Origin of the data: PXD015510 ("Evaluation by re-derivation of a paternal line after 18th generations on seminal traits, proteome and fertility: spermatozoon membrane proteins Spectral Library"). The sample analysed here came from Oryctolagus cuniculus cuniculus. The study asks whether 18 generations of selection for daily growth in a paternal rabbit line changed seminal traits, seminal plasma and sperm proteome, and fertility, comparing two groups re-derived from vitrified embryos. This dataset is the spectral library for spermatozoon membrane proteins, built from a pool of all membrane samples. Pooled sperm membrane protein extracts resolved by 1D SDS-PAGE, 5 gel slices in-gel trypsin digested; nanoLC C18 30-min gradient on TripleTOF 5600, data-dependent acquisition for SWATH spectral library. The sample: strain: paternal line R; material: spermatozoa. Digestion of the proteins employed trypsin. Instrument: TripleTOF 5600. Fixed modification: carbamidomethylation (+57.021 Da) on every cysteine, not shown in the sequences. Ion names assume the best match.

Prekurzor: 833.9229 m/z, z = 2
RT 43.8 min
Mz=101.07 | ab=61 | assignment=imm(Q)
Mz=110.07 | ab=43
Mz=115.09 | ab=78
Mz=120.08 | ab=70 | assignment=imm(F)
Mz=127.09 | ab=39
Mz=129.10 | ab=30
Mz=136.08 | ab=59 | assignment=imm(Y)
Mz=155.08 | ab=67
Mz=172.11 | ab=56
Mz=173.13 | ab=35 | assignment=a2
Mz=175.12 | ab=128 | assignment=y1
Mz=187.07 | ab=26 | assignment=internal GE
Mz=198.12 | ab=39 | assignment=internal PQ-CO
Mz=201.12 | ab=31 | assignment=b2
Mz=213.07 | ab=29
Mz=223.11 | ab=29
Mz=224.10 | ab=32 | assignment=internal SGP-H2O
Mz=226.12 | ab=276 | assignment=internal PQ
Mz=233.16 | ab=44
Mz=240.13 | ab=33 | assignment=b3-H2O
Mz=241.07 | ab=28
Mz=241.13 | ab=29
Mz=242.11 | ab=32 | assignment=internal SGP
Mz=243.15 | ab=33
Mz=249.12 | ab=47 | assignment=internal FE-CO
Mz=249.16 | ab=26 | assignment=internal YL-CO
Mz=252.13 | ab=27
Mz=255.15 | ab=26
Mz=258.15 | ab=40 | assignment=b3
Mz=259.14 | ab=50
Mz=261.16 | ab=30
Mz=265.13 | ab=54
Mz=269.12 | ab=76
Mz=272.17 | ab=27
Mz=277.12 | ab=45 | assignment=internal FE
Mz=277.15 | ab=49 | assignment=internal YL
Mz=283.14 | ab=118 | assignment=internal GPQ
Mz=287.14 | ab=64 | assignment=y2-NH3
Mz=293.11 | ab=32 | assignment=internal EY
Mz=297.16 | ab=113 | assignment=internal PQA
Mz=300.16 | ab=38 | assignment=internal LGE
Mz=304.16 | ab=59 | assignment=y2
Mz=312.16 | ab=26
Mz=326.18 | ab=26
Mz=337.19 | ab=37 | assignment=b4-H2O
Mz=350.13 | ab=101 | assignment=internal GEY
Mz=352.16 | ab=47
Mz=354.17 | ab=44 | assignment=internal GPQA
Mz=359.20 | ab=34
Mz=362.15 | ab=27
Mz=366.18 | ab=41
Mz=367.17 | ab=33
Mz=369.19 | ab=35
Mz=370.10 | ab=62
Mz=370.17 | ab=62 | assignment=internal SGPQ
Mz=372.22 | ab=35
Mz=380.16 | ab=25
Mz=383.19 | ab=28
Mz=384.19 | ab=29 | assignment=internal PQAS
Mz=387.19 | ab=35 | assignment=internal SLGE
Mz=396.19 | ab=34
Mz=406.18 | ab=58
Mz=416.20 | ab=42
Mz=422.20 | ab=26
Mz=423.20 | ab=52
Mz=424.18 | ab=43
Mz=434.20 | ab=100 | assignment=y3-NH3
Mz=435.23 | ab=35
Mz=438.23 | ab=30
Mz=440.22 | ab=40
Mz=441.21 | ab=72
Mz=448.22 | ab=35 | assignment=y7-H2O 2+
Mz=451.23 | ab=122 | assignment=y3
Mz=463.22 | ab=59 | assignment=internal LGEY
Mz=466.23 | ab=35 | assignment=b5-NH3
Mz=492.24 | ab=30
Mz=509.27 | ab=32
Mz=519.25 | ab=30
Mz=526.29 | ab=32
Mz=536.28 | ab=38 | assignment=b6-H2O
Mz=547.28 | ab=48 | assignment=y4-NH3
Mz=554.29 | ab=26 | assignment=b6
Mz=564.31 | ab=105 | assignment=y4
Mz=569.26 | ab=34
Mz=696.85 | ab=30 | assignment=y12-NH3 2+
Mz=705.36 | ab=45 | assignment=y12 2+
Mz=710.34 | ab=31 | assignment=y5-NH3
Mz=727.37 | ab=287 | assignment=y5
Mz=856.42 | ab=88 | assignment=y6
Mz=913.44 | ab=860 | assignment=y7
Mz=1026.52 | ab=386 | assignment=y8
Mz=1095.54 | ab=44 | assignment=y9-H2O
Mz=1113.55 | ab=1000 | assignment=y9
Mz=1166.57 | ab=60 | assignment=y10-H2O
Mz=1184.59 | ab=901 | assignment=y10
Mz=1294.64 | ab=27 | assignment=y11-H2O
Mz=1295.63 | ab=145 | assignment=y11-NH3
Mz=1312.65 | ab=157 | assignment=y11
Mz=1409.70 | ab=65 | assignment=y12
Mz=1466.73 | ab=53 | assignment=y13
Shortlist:
1) LSGPQASLGEYLFER (99%)
Formula: C75H115N19O24 | Intensity explained: 78% | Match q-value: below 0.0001 | Residues whose order the peaks leave open: L1-S2